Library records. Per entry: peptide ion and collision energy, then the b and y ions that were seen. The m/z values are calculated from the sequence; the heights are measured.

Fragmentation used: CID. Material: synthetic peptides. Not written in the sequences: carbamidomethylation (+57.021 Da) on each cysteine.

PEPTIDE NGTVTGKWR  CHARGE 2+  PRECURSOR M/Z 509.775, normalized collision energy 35
mz 172.072 intensity 48 = b2+ / mz 175.119 intensity 36 = y1+ / mz 273.119 intensity 156 = b3+ /
mz 324.185 intensity 28 = y5++ / mz 361.198 intensity 195 = y2+ / mz 372.188 intensity 36 = b4+ /
mz 373.719 intensity 180 = y6++ / mz 424.243 intensity 304 = y7++ / mz 452.754 intensity 354 = y8++ /
mz 473.235 intensity 46 = b5+ / mz 489.293 intensity 66 = y3+ / mz 530.257 intensity 17 = b6+ /
mz 546.315 intensity 398 = y4+ / mz 647.362 intensity 1000 = y5+ / mz 658.352 intensity 33 = b7+ /
mz 746.431 intensity 640 = y6+ / mz 844.431 intensity 53 = b8+ / mz 847.478 intensity 73 = y7+ /
mz 904.500 intensity 34 = y8+

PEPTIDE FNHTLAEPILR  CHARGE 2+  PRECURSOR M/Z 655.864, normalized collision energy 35
mz 262.119 intensity 54 = b2+ / mz 288.203 intensity 11 = y2+ / mz 307.158 intensity 1 = b5++ /
mz 314.195 intensity 7 = y5++ / mz 342.677 intensity 3 = b6++ / mz 399.178 intensity 122 = b3+ /
mz 401.287 intensity 8 = y3+ / mz 406.255 intensity 3 = y7++ / mz 407.198 intensity 2 = b7++ /
mz 498.340 intensity 333 = y4+ / mz 500.225 intensity 183 = b4+ / mz 525.309 intensity 1000 = y9++ /
mz 582.330 intensity 64 = y10++ / mz 613.309 intensity 234 = b5+ / mz 627.382 intensity 271 = y5+ /
mz 684.346 intensity 183 = b6+ / mz 698.420 intensity 478 = y6+ / mz 811.504 intensity 535 = y7+ /
mz 813.389 intensity 242 = b7+ / mz 910.442 intensity 8 = b8+ / mz 912.551 intensity 471 = y8+ /
mz 1023.526 intensity 20 = b9+ / mz 1049.610 intensity 118 = y9+ / mz 1136.610 intensity 60 = b10+ /
mz 1163.653 intensity 119 = y10+

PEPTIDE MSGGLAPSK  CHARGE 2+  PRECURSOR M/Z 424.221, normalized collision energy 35
mz 147.113 intensity 41 = y1+ / mz 219.080 intensity 264 = b2+ / mz 234.145 intensity 17 = y2+ /
mz 258.163 intensity 57 = y5++ / mz 276.101 intensity 32 = b3+ / mz 315.184 intensity 29 = y7++ /
mz 331.198 intensity 253 = y3+ / mz 333.123 intensity 41 = b4+ / mz 358.701 intensity 44 = y8++ /
mz 402.235 intensity 385 = y4+ / mz 446.207 intensity 149 = b5+ / mz 515.319 intensity 95 = y5+ /
mz 517.244 intensity 141 = b6+ / mz 572.340 intensity 109 = y6+ / mz 614.297 intensity 13 = b7+ /
mz 629.362 intensity 1000 = y7+ / mz 701.329 intensity 49 = b8+ / mz 716.394 intensity 828 = y8+